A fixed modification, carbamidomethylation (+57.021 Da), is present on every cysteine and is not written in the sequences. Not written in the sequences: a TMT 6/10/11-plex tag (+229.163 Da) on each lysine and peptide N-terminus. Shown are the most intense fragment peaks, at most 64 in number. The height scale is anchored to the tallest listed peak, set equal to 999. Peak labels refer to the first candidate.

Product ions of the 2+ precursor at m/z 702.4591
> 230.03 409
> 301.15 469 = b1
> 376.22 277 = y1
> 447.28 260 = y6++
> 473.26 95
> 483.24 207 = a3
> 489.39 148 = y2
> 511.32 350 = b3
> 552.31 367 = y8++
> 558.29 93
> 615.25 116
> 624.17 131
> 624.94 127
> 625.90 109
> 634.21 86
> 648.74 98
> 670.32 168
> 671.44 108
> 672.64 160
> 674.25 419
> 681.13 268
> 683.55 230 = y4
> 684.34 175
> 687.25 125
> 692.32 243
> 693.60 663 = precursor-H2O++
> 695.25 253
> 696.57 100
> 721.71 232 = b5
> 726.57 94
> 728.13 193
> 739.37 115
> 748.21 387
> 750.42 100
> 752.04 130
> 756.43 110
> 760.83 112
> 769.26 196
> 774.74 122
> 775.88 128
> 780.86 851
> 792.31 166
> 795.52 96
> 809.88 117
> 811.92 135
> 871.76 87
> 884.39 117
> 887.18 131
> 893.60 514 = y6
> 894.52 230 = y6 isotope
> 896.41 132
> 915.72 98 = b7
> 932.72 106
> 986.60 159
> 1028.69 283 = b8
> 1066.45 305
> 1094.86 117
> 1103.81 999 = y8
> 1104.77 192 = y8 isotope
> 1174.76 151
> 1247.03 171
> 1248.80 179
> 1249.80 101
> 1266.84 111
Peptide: APLPLGHIK (probable, 95%)
Chemical formula: C61[13C]8H116N14[15N]2O14
Mass error: -2.1 ppm
Explained intensity: 40%
Taxon: Homo sapiens
Residues the ladder does not order: P2-L3, P4-L5, G6-H7

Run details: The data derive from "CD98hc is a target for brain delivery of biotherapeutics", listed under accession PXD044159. The sample was taken from Homo sapiens. The protease here was trypsin. These are CID spectra acquired on Orbitrap Fusion. Fragments were measured at unit resolution, so match them within 0.5 m/z.